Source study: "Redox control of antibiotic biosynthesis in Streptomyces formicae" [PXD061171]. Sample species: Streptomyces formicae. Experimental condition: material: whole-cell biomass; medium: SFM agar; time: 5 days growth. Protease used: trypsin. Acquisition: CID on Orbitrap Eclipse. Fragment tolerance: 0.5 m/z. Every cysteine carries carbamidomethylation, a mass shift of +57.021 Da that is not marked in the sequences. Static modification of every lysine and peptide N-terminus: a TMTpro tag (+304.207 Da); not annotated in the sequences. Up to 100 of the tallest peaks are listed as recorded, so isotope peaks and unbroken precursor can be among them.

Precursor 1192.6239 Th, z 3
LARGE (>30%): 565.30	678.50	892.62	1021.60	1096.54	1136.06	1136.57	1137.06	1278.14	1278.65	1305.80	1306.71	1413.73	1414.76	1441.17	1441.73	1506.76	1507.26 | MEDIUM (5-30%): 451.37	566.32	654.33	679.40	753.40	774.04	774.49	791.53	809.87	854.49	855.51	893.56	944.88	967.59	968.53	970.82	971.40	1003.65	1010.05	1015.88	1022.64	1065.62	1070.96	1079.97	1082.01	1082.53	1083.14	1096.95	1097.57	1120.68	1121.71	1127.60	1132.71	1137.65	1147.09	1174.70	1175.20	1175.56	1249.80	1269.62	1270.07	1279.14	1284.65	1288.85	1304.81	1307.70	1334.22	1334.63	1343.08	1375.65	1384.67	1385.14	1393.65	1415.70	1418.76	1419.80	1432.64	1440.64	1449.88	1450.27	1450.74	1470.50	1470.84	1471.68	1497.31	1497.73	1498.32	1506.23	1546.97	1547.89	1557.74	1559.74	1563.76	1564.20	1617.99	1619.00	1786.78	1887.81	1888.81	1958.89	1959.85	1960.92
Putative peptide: YADVTLESTEGSNDTAAQIGQVETLINK
Certainty: very strong, 99%
Lower-ranked matches: none
PTMs: only the fixed ones
Theoretical neutral mass: 3574.8499 Da
Bond coverage: 22 of 27
Protein: Ribose ABC transporter, periplasmic ribose-binding protein RbsB (KY5_6928, A0A291QKB2)
Protein positions: 80-107
Measured neutral mass: 3574.850 Da
Stretches of unproven order: Y1-D3, S8-T9, N13-D14, G20-Q21
Fragment annotation: 451.37 y1; 565.30 y2; 566.32 y2 M+1; 654.33 b3; 678.50 y3; 679.40 y3 M+1; 753.40 b4; 774.04 y11^2; 791.53 y4; 854.49 b5; 892.62 y5; 893.56 y5 M+1; 967.59 b6; 968.53 b6 M+1; 1003.65 y6-18; 1010.05 y16^2; 1021.60 y6; 1022.64 y6 M+1; 1082.53 y18^2; 1096.54 b7; 1120.68 y7; 1121.71 y7 M+1; 1136.06 b19^2; 1147.09 y19^2; 1278.14 b22^2; 1284.65 b9; 1288.85 y9-17; 1305.80 y9; 1306.71 y9 M+1; 1393.65 b24^2; 1413.73 b10; 1414.76 b10 M+1; 1418.76 y10; 1449.88 b25^2; 1470.84 b11; 1471.68 b11 M+1; 1497.31 b26-18^2; 1506.23 b26^2; 1546.97 y11; 1557.74 b12; 1563.76 b27^2; 1617.99 y12; 1619.00 y12 M+1; 1786.78 b14; 1887.81 b15; 1888.81 b15 M+1; 1958.89 b16